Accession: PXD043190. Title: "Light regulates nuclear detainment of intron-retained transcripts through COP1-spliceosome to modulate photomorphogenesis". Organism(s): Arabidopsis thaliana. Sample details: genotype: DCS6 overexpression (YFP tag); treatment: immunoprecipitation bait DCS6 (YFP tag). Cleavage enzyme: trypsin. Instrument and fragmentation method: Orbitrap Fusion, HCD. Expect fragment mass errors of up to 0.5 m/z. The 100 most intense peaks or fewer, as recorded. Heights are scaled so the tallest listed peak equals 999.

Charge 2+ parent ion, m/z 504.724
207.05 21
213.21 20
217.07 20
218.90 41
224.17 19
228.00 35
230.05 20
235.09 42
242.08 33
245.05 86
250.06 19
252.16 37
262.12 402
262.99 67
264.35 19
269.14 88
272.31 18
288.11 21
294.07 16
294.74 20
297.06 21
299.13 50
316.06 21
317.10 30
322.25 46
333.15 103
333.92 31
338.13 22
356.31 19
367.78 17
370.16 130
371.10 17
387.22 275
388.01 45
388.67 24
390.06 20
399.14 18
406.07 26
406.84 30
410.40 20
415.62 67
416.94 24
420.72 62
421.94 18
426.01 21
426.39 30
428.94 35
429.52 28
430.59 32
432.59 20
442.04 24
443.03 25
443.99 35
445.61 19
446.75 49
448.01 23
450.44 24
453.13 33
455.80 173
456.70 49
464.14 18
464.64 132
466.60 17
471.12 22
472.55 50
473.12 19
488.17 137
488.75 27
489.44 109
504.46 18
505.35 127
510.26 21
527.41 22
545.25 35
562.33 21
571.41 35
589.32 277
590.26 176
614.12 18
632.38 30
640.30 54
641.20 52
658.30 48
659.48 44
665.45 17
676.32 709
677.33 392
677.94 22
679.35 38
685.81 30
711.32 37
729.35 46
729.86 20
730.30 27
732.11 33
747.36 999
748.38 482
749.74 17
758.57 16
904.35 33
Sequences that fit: {"NM[+15.9949]ASTTPDR": "very strong, 99%"}
Bond coverage: 5 of 8
Observed mass: 1007.433 Da
Fragment matches: {"387.22": "y3", "488.17": "y4", "589.32": "y5", "676.32": "y6", "747.36": "y7", "262.12": "b2", "333.15": "b3", "370.16": "y3-17", "658.30": "y6-18", "729.35": "y7-18", "245.05": "b2-17", "316.06": "b3-17", "371.10": "y3-17 M+1", "677.33": "y6 M+1", "748.38": "y7 M+1"}